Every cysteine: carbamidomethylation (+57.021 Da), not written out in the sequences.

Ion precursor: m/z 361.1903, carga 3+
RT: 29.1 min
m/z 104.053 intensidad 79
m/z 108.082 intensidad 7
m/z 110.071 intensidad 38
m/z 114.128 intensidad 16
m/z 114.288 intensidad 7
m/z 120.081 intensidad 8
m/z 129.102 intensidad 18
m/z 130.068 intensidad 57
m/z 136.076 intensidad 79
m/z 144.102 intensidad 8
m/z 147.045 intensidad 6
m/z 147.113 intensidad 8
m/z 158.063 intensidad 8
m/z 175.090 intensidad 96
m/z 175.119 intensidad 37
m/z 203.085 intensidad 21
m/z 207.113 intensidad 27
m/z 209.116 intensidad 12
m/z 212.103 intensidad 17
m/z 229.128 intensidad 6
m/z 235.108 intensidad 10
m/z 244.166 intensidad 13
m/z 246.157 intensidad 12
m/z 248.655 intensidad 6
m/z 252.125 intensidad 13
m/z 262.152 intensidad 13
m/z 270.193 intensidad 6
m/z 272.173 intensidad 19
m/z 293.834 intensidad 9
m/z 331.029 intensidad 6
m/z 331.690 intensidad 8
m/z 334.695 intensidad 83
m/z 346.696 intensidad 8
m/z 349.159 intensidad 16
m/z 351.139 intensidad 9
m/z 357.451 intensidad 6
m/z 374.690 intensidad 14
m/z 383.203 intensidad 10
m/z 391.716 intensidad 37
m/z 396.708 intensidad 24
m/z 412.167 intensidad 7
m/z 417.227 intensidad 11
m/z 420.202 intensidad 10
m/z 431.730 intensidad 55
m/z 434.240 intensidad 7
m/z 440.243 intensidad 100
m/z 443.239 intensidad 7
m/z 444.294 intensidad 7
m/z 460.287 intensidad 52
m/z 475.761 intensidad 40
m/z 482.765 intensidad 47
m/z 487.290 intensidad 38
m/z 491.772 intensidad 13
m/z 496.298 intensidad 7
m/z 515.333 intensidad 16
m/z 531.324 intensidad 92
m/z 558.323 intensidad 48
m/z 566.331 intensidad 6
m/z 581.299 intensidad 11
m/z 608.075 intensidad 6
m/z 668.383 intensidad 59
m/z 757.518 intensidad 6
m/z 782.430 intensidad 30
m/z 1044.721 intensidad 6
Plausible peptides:
1. MAPNHAVVSR	99%
Modified residues: none | Error: -0.7 ppm | Protein: Lactotransferrin (LTF, P02788) | Protein's organism: Homo sapiens | Neutral mass: 1080.549 Da | Order not shown by the fragments: none
Interpreted peaks: 104.053 imm. M; 110.071 imm. H; 175.090 a2; 175.119 y1; 203.085 b2; 212.103 internal PN; 262.152 y2; 334.695 y6 2+; 349.159 internal PNH; 383.203 y7-NH3 2+; 391.716 y7 2+; 420.202 internal APNH; 431.730 y8-NH3 2+; 440.243 y8 2+; 460.287 y4; 475.761 y9 2+; 531.324 y5; 668.383 y6; 782.430 y7

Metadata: Source organism: Homo sapiens. Spectra were acquired by HCD fragmentation.